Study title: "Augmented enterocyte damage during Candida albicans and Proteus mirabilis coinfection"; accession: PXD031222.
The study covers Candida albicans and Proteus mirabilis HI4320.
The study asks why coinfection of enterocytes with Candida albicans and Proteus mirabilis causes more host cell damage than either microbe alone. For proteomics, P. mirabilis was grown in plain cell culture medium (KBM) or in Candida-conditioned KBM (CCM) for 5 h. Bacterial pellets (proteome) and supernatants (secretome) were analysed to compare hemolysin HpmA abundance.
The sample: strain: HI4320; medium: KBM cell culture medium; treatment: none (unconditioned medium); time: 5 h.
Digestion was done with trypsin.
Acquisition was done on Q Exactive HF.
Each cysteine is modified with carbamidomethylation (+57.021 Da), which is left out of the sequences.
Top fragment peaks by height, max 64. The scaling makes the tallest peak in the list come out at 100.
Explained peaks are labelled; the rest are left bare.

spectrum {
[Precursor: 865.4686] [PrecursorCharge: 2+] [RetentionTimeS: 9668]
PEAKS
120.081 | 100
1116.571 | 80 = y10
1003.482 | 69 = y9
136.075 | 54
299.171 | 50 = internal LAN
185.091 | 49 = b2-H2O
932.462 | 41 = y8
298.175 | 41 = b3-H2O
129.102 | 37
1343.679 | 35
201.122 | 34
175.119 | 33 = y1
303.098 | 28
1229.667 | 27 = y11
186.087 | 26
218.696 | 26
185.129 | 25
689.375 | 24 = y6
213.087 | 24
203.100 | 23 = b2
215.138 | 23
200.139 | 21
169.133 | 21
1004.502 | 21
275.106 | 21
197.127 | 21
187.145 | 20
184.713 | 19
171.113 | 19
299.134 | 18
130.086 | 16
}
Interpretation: TTLANIIANEMGVNLR (probable)
Formula: C73H128N22O24S
Mass error: +2.0 ppm
Bonds covered: 7 of 15
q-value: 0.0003
From protein: Holliday junction branch migration complex subunit RuvB (ruvB, B4ETP8)
Residues: 70-85
Taxon: Proteus mirabilis